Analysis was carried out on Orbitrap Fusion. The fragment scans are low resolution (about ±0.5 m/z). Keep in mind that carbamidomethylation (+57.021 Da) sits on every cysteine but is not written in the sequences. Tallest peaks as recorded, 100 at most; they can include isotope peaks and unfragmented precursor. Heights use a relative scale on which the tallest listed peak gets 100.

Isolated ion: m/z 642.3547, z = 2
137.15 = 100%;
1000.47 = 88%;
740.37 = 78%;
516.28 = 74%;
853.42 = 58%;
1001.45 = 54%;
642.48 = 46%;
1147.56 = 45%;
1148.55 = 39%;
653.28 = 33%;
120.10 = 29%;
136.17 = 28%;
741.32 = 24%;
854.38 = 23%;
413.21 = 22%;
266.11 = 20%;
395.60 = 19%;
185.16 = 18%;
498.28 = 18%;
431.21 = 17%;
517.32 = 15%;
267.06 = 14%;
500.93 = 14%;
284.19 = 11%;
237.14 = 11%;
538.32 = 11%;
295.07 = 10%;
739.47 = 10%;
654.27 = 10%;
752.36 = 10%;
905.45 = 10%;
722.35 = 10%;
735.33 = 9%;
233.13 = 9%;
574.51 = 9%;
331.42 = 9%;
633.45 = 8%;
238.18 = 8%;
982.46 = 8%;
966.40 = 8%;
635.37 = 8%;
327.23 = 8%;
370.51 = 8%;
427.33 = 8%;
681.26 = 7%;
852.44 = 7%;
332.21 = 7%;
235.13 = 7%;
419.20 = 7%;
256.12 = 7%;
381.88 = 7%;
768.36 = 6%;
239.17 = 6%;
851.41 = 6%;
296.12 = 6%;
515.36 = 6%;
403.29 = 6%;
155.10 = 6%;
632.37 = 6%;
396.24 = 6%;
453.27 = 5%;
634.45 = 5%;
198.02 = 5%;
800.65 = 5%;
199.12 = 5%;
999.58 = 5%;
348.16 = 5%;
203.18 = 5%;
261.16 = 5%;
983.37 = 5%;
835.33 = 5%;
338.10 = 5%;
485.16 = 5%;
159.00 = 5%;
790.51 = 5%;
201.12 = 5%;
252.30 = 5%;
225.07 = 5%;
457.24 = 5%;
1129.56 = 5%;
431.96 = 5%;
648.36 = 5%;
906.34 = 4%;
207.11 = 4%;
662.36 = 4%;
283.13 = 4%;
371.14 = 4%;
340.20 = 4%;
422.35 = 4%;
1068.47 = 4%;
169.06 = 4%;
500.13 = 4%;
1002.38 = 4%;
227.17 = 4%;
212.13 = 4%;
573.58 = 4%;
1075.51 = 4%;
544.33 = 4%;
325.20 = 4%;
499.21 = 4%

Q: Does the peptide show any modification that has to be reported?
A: Yes: a heavy SILAC label on K1 and a heavy SILAC label on R10.

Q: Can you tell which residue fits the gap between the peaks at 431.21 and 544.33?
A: Delta = 113.12; match: leucine or isoleucine (L/I) (residue mass 113.08).

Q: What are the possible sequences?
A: K(+8)FFLSHPAYR(+10)
Probability: 99%
Other contenders: none

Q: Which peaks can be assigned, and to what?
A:
ion	m/z
Imm-F	120.10
Imm-Y	136.17
y1+	185.16
a2+	256.12
b2-H2O+	266.11
b2+	284.19
y2+	348.16
a3+	403.29
b3-H2O+	413.21
y3+	419.20
b3+	431.21
y4-H2O+	498.28
y8++	500.93
y4+	516.28
y4+ isotope	517.32
b4+	544.33
y9++	574.51
parent-H2O++	633.45
y5+	653.28
y5+ isotope	654.27
y6-H2O+	722.35
y6+	740.37
y6+ isotope	741.32
b6+	768.36
y7-H2O+	835.33
y7+	853.42
y7+ isotope	854.38
y8-H2O+	982.46
y8+	1000.47
y8+ isotope	1001.45
y9-H2O+	1129.56
y9+	1147.56
y9+ isotope	1148.55

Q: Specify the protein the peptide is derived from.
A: Dynamin-2 (DNM2, P50570), residues 257 to 266; it is shared, with other genes numbering 1.

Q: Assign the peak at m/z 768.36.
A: Identity of m/z 768.36: b6+ - the first 6 residues (KFFLSH), charge 1+.

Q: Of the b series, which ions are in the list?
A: b2, b3, b4 and b6.